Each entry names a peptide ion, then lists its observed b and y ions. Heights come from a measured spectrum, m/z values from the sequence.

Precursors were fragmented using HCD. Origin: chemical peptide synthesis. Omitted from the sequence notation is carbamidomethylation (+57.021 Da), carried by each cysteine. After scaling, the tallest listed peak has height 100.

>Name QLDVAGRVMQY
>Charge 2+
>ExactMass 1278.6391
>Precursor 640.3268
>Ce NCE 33
ProductMz | norm. int. % | Annotation
182.081 | 53 | y1
242.150 | 12 | b2
310.140 | 9 | y2
357.177 | 14 | b3
549.790 | 6 | b10(2+)
696.350 | 5 | y5
753.371 | 46 | y6
824.408 | 90 | y7
923.477 | 37 | y8
970.514 | 6 | b9
1038.504 | 100 | y9
1151.588 | 11 | y10

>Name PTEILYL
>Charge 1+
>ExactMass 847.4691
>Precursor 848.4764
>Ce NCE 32
ProductMz | norm. int. % | Annotation
199.108 | 18 | b2
295.165 | 8 | y2
328.150 | 100 | b3
441.234 | 97 | b4
554.318 | 33 | b5
717.382 | 8 | b6

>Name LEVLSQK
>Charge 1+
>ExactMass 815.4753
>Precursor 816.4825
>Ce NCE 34
ProductMz | norm. int. % | Annotation
147.113 | 13 | y1
243.134 | 100 | b2
275.171 | 18 | y2
342.202 | 76 | b3
362.203 | 73 | y3
455.286 | 12 | b4
475.287 | 39 | y4
542.318 | 8 | b5
574.356 | 25 | y5
670.377 | 2 | b6
703.398 | 5 | y6

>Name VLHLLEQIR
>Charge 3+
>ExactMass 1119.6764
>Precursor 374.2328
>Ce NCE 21
ProductMz | norm. int. % | Annotation
175.119 | 17 | y1
208.634 | 3 | y3(2+)
213.160 | 2 | b2
232.155 | 1 | b4(2+)
273.156 | 2 | y4(2+)
288.203 | 38 | y2
288.697 | 5 | b5(2+)
329.698 | 2 | y5(2+)
350.219 | 25 | b3
353.218 | 13 | b6(2+)
416.262 | 70 | y3
454.769 | 36 | y7(2+)
463.303 | 28 | b4
511.311 | 100 | y8(2+)
545.304 | 46 | y4
576.387 | 22 | b5
658.388 | 12 | y5
705.429 | 10 | b6
771.472 | 17 | y6
833.488 | 2 | b7

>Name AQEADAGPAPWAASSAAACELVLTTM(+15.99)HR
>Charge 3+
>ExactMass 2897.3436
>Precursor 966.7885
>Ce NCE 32
ProductMz | norm. int. % | Annotation
175.119 | 34 | y1
200.103 | 100 | b2
230.110 | 8 | y3(2+)
312.178 | 12 | y2
329.146 | 47 | b3
400.183 | 14 | b4
459.213 | 17 | y3
515.210 | 18 | b5
560.261 | 23 | y4
586.247 | 16 | b6
661.309 | 66 | y5
774.393 | 75 | y6
811.358 | 20 | b9
867.419 | 12 | y16(2+)
873.461 | 38 | y7
902.938 | 15 | y17(2+)
986.545 | 20 | y8
1044.504 | 76 | y19(2+)
1080.022 | 11 | y20(2+)
1115.588 | 24 | y9
1128.549 | 29 | y21(2+)
1157.059 | 27 | y22(2+)
1192.578 | 10 | y23(2+)
1275.618 | 33 | y10
1285.610 | 10 | y25(2+)
1346.656 | 35 | y11
1417.693 | 27 | y12
1488.730 | 20 | y13
1575.762 | 18 | y14
1662.794 | 21 | y15
1733.831 | 16 | y16
1804.868 | 10 | y17

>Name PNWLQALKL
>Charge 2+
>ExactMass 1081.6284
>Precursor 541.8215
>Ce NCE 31
ProductMz | norm. int. % | Annotation
132.102 | 24 | y1
212.103 | 100 | b2
260.197 | 68 | y2
398.182 | 53 | b3
444.318 | 17 | y4
511.266 | 18 | b4
572.377 | 29 | y5
639.325 | 18 | b5
685.461 | 35 | y6
710.362 | 54 | b6
871.540 | 64 | y7
985.583 | 54 | y8